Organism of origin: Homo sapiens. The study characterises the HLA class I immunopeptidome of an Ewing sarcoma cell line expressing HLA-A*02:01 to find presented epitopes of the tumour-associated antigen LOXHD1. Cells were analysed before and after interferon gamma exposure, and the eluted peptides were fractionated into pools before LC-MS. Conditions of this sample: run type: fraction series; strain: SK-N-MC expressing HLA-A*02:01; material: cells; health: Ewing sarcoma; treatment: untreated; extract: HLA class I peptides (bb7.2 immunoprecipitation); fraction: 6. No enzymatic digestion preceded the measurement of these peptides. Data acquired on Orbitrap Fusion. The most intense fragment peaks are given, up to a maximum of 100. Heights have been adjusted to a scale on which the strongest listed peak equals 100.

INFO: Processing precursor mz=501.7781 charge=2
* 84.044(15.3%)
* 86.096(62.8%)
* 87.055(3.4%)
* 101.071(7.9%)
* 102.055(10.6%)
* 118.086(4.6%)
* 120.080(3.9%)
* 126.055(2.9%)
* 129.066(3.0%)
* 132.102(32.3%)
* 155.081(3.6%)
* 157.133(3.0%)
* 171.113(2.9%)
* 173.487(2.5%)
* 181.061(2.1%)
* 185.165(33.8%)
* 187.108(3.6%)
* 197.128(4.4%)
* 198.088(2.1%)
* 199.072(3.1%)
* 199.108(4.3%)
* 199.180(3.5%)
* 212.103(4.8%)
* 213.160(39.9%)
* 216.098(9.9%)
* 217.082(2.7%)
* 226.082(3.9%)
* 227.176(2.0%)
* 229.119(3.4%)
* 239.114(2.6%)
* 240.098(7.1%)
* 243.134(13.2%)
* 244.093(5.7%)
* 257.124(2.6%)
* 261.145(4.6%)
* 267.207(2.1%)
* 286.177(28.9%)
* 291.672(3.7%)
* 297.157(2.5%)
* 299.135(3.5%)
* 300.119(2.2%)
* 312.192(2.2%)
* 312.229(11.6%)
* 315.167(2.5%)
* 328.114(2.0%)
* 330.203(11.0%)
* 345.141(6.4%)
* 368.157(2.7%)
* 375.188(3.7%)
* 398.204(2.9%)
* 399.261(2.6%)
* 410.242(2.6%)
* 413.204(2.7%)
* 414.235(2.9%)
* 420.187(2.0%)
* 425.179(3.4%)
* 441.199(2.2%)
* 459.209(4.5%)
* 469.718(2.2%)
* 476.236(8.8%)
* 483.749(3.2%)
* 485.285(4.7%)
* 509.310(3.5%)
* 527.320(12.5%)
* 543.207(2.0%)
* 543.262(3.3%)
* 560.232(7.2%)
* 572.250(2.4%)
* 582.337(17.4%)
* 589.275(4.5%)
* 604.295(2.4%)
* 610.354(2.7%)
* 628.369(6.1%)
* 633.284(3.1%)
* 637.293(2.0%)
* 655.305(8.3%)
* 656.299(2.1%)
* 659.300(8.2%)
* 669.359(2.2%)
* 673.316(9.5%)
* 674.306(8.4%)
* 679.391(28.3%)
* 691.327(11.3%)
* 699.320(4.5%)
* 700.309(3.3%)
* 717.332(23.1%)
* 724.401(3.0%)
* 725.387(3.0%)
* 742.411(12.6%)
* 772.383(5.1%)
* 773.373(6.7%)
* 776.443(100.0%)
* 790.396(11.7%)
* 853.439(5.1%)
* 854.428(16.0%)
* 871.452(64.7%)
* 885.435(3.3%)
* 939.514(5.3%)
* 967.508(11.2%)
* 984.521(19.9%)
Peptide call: VLVSQTNEL - confident
Chemical formula: C43H75N11O16
Calculated mass: 1001.5393 Da
Error: +2.3 ppm
Intensity explained: 53%
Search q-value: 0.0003
Protein match: Transcription factor 20 (TCF20, Q9UGU0)
Precursor neutral mass: 1001.542 Da
Order not fixed by the main ion series: V1-L2
Marked peaks:
ion	m/z
y1	132.102
y2	261.145
y3	375.188
y4	476.236
y5	604.295
y6	691.327
y7	790.396
b2	213.160
b3	312.229
b4	399.261
b5	527.320
b6	628.369
b7	742.411
b8	871.452
y2-H2O	243.134
y4-NH3	459.209
y6-H2O	673.316
y6-NH3	674.306
y7-H2O	772.383
y7-NH3	773.373
b5-H2O	509.310
b6-H2O	610.354
b7-H2O	724.401
b7-NH3	725.387
b8-H2O	853.439
b8-NH3	854.428
a2	185.165
int(VS)	187.108
int(SQ-H2O)	198.088
int(SQ)	216.098
int(NE-H2O)	226.082
int(NE)	244.093
int(VSQ-H2O)	297.157
int(VSQ)	315.167
int(TNE)	345.141
immonium E-H2O	84.044
immonium L/I	86.096
immonium N	87.055
immonium Q	101.071
immonium E	102.055